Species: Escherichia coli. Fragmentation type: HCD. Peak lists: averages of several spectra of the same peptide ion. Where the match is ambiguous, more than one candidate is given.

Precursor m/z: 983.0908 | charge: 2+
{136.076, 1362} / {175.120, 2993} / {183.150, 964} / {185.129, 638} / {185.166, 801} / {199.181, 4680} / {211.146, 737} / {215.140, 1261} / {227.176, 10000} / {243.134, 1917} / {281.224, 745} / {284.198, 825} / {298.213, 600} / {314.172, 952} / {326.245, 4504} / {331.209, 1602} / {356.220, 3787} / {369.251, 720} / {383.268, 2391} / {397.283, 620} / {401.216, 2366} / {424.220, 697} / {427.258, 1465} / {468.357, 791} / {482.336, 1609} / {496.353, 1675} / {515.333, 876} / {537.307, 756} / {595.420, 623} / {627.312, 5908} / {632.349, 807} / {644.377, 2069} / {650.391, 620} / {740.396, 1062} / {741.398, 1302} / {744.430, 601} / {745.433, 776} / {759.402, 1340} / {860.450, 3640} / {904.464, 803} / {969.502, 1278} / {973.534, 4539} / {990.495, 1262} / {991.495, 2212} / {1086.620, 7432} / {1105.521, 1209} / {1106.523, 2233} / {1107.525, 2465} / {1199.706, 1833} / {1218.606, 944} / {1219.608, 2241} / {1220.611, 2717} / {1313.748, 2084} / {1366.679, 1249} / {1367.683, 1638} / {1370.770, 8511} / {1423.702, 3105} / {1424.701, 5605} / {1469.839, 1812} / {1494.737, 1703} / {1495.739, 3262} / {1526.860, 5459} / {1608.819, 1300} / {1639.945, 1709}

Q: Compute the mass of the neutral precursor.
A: 1964.167 Da [(m/z − 1.00728) × 2].

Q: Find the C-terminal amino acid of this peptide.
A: R, arginine.

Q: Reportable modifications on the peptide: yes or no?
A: The answer is no.

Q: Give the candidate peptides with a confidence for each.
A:
1) ILVLGVGNILLTDEAIGVR (0.99)

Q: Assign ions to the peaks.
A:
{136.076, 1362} n/a / {175.120, 2993} y1 / {183.150, 964} n/a / {185.129, 638} internal AI / {185.166, 801} n/a / {199.181, 4680} a2 / {211.146, 737} n/a / {215.140, 1261} internal LT / {227.176, 10000} b2 / {243.134, 1917} n/a / {281.224, 745} n/a / {284.198, 825} n/a / {298.213, 600} n/a / {314.172, 952} internal EAI / {326.245, 4504} b3 / {331.209, 1602} y3 / {356.220, 3787} n/a / {369.251, 720} internal VLGV / {383.268, 2391} internal LVLG / {397.283, 620} n/a / {401.216, 2366} n/a / {424.220, 697} n/a / {427.258, 1465} n/a / {468.357, 791} a5 / {482.336, 1609} n/a / {496.353, 1675} b5 / {515.333, 876} y5 / {537.307, 756} n/a / {595.420, 623} b6 / {627.312, 5908} n/a / {632.349, 807} n/a / {644.377, 2069} y6 / {650.391, 620} n/a / {740.396, 1062} n/a / {741.398, 1302} y7-H2O / {744.430, 601} n/a / {745.433, 776} n/a / {759.402, 1340} y7 / {860.450, 3640} y8 / {904.464, 803} n/a / {969.502, 1278} n/a / {973.534, 4539} y9 / {990.495, 1262} n/a / {991.495, 2212} n/a / {1086.620, 7432} y10 / {1105.521, 1209} n/a / {1106.523, 2233} n/a / {1107.525, 2465} n/a / {1199.706, 1833} y11 / {1218.606, 944} n/a / {1219.608, 2241} n/a / {1220.611, 2717} n/a / {1313.748, 2084} y12 / {1366.679, 1249} n/a / {1367.683, 1638} n/a / {1370.770, 8511} y13 / {1423.702, 3105} n/a / {1424.701, 5605} n/a / {1469.839, 1812} y14 / {1494.737, 1703} n/a / {1495.739, 3262} n/a / {1526.860, 5459} y15 / {1608.819, 1300} n/a / {1639.945, 1709} y16